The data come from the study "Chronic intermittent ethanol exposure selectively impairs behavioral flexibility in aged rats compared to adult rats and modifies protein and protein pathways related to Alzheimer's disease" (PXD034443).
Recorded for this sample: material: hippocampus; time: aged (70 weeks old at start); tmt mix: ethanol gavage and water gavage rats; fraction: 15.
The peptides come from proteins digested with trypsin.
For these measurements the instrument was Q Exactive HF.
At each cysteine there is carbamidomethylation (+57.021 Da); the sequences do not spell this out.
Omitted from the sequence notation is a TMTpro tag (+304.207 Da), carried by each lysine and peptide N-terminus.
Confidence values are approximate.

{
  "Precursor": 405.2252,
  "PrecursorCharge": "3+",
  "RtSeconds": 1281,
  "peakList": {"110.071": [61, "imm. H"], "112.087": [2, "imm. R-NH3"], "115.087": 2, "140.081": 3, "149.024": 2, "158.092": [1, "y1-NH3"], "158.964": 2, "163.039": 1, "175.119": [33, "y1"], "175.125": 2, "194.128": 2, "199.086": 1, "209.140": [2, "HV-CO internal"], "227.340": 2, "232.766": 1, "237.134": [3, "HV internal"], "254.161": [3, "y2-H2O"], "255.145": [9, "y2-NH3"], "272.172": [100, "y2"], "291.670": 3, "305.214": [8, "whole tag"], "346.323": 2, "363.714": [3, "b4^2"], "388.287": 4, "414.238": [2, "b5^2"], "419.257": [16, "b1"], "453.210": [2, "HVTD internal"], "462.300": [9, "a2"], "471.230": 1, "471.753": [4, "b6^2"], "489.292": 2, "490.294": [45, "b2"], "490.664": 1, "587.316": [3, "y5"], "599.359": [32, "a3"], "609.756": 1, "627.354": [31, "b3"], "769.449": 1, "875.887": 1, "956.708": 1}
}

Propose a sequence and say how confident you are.
NAHVTDPR, 0.99

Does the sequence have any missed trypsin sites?
No.

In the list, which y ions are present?
y1, y2 and y5.

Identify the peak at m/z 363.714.
The m/z 363.714 peak is b4^2, meaning the first 4 residues (NAHV), charge 2+.